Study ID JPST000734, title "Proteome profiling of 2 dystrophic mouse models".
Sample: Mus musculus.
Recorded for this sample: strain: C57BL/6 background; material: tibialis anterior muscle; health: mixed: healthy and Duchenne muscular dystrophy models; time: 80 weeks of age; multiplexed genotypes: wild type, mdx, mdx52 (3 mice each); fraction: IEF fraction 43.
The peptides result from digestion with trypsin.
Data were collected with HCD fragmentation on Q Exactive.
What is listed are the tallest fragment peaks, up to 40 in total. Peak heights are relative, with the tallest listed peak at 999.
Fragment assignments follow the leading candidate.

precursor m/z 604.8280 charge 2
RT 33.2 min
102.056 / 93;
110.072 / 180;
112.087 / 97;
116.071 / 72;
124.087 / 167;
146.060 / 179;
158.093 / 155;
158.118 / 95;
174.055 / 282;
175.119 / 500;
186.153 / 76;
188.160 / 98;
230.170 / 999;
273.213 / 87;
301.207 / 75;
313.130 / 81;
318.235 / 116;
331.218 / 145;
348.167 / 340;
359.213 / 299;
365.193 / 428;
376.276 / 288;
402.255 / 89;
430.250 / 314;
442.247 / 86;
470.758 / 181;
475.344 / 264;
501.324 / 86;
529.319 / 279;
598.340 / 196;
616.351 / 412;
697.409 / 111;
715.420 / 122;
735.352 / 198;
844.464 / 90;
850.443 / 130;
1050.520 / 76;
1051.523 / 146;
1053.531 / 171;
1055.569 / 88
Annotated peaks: y1 +R 175.12; y2 +W(kyn) 365.19; y7 850.44; b1 +(tmt)-E 359.21; b2 +A 430.25; b3 +V 529.32; b4 +S 616.35; b5 +V 715.42; b6 +E 844.46; y1-NH3 158.09; y2-NH3 348.17; b4-H2O 598.34; b5-H2O 697.41; a1 331.22; a2 402.26; a3 501.32; immonium E 102.06; immonium R-NH3 112.09; cleaved tag 230.17
Top candidate: (tmt)-EAVSVEW(kyn)R
Probability correct: 0.90
PTMs: a TMT 6/10/11-plex tag on the N-terminus and oxidation to kynurenine on W7
Elemental formula: C50[13C]4H86N13[15N]O17
Error: +1.2 ppm
Share of listed intensity explained: 62%
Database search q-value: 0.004
Protein match: Obscurin (Obscn, A2AAJ9)
Taxon: Mus musculus